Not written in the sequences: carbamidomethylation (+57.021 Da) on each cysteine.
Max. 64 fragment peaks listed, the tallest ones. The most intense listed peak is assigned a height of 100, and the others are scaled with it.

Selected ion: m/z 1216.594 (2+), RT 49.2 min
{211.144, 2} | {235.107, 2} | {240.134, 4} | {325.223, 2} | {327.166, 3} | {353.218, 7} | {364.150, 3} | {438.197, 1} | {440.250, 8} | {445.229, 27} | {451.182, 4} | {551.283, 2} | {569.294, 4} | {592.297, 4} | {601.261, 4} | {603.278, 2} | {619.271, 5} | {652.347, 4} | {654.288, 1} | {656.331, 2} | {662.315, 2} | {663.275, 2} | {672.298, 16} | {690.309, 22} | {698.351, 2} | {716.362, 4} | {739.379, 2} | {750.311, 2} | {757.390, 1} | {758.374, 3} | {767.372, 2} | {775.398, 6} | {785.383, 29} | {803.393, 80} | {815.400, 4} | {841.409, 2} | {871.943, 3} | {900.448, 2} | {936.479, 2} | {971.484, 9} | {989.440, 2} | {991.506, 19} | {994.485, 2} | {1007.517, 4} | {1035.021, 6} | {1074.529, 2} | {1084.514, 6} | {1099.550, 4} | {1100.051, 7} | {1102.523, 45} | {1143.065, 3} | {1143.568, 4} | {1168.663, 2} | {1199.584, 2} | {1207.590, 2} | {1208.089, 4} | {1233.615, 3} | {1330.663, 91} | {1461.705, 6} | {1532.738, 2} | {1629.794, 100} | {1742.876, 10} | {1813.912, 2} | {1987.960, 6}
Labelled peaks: 445.229: y_4 | 592.297: y_5 | 936.479: y_8 | 1007.517: y_9 | 1233.615: y_11 | 1330.663: y_12 | 1461.705: y_13 | 1532.738: y_14 | 1629.794: y_15 | 815.400: y_15 2+ | 1742.876: y_16 | 871.943: y_16 2+ | 1813.912: y_17 | 991.506: y_19 2+ | 1035.021: y_20 2+ | 235.107: b_2 | 364.150: b_3 | 451.182: b_4 | 619.271: b_6 | 690.309: b_7 | 803.393: b_8 | 900.448: b_9 | 971.484: b_10 | 1102.523: b_11 | 1199.584: b_12 | 1987.960: b_19 | 994.485: b_19 2+ | 1099.550: b_21 2+ | 1143.065: b_22 2+ | 601.261: b_6-H2O | 672.298: b_7-H2O | 785.383: b_8-H2O | 1084.514: b_11-H2O | 662.315: a_7 | 775.398: a_8 | 1074.529: a_11 | 1207.590: parent-H2O 2+ | 1208.089: parent-NH3 2+ | 211.144: internal LP | 240.134: internal PAA | 327.166: internal SPAA | 353.218: internal PAAL | 1100.051: b_21 2+ isotope | 1143.568: b_22 2+ isotope
Possible peptides: {"SFESPAALPAMPPEARTSFPLSE": "99%"}
Modifications: none
Elemental formula: C109H166N26O35S
Monoisotopic mass: 2431.1730 Da
Explained intensity: 92%
Backbone bonds with an ion: 16 of 22
Precursor neutral mass: 2431.173 Da

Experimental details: Recorded for this sample: run type: standard. Fragmented using HCD. Material: synthetic peptides.